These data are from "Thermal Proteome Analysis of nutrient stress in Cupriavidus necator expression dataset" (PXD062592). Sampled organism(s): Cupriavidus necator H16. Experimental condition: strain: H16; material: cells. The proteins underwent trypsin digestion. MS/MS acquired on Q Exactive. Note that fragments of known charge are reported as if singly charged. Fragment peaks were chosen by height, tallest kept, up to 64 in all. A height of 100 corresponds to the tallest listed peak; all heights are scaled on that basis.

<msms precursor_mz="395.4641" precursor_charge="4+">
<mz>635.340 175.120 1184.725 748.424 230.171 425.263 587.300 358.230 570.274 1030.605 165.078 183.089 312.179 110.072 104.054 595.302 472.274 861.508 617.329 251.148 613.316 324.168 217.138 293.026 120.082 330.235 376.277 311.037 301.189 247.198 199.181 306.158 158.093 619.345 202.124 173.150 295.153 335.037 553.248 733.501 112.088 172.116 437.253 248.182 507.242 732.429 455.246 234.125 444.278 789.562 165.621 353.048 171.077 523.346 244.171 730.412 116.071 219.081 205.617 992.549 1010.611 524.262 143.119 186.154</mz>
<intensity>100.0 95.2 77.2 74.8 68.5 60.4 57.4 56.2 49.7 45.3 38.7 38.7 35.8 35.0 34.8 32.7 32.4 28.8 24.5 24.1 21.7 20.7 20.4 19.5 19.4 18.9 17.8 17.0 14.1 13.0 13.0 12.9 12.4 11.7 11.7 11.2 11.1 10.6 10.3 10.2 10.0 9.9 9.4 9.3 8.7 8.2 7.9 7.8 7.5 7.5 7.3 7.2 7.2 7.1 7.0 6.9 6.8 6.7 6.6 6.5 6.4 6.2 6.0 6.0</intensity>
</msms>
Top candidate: [+229.1629]-QNDM[+15.9949]ILH[+57.0215]LHR - 90%
PTMs: a TMT 6/10/11-plex tag on the N-terminus, oxidation on M4 and carbamidomethylation on H7 | Elemental formula: C64[13C]4H112N21[15N]O19S | Calculated monoisotopic mass: 1577.8299 Da | Precursor mass error: -1.7 ppm | Cleavages seen: 8 of 9 | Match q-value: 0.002
Peak assignments: 175.120 (y1) | 230.171 (tag ion) | 425.263 (y3) | 587.300 (b3) | 358.230 (b1) | 570.274 (b3-NH3) | 312.179 (y2) | 110.072 (immonium H) | 104.054 (immonium M) | 472.274 (b2) | 330.235 (a1) | 158.093 (y1-NH3) | 619.345 (y4) | 295.153 (y2-NH3) | 112.088 (immonium R-NH3) | 732.429 (y5) | 455.246 (b2-NH3) | 444.278 (a2) | 992.549 (y7)